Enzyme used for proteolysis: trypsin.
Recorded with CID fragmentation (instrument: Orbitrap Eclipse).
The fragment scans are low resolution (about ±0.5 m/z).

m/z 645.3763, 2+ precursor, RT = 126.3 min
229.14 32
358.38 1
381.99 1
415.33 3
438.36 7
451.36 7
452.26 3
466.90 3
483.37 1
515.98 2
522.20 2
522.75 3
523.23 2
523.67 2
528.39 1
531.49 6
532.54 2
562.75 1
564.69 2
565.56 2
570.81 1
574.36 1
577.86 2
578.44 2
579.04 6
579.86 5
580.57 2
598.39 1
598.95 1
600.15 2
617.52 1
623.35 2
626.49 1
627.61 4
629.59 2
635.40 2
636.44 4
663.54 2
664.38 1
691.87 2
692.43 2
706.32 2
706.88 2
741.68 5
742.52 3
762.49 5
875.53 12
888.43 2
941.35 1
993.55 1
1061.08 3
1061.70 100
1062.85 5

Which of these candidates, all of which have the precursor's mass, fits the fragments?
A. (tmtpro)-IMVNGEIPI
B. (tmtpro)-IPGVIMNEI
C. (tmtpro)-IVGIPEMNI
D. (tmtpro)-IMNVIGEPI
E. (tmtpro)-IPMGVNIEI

Candidate D, (tmtpro)-IMNVIGEPI. The number of matched b and y ions is 5 for A, 0 for B, 1 for C, 10 for D and 0 for E.

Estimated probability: 99%
Labelled peaks:
ion	m/z
b7	1061.70
y2	229.14
b5	875.53
b2-H2O	531.49
y7	741.68
b4	762.49
b7+i	1062.85
precursor-H2O^2	636.44
y6	627.61
y7+i	742.52
y4	415.33
a3	635.40
b2-H2O+i	532.54